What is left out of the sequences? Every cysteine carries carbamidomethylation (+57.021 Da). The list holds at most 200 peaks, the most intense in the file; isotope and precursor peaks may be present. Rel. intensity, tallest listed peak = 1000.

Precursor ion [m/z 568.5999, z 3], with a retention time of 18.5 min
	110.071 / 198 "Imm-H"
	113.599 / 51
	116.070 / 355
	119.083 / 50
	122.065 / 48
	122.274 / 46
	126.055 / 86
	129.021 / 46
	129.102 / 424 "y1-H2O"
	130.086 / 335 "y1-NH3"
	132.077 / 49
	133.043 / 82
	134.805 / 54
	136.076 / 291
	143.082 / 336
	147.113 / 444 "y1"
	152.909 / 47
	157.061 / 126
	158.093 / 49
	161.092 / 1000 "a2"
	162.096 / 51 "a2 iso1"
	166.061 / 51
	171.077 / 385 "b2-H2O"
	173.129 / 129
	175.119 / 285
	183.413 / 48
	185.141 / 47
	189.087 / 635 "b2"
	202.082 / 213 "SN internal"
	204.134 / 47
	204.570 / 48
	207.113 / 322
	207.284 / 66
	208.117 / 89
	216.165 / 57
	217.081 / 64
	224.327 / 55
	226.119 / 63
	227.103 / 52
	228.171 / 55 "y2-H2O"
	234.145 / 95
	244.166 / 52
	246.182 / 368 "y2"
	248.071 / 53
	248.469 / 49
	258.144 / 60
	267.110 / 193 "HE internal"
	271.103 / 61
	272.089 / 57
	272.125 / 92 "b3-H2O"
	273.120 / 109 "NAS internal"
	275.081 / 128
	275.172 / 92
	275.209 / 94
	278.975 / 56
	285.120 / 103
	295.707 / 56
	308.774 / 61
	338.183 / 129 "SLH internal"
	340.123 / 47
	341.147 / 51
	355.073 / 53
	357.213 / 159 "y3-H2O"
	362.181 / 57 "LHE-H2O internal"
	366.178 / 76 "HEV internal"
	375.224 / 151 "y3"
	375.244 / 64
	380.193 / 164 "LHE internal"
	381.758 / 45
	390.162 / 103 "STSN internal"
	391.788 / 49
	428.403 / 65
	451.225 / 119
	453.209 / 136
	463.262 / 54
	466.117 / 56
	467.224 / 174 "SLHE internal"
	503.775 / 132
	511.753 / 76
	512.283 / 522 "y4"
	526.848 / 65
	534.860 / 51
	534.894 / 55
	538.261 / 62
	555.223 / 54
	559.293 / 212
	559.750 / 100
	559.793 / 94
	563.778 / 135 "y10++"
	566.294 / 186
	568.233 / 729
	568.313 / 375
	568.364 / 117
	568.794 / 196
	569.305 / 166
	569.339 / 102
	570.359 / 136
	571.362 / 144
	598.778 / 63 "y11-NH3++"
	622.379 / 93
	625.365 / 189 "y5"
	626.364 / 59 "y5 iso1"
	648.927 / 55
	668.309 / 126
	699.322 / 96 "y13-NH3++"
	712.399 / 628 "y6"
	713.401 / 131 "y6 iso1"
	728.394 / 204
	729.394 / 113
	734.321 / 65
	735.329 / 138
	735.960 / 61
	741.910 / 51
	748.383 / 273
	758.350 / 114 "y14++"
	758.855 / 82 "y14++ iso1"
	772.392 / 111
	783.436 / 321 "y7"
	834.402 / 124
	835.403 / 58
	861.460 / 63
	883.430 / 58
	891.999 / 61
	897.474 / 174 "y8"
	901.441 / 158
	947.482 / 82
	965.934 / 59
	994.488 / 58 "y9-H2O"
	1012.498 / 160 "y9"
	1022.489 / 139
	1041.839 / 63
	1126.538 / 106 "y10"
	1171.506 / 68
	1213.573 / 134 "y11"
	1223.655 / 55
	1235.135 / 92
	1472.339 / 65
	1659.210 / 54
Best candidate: TSTSNSNN[Deamidated]NASLHEVK
Probability: 75%
Close rivals: TSTSNSN[Deamidated]NNASLHEVK (confidence 25%)
The doubt is over which residue is modified.
Protein match: Girdin (CCDC88A, Q3V6T2)
Residues: 1593-1608

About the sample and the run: Origin (species): Homo sapiens. Recorded for this sample: clinical group: histologically normal; time: adult; material: testis; extract: basic reversed-phase peptide fractionation; method: basic reversed-phase fractionation, LTQ Orbitrap Elite; fraction: 12. Digestion of the proteins employed trypsin. The experiment used HCD for fragmentation.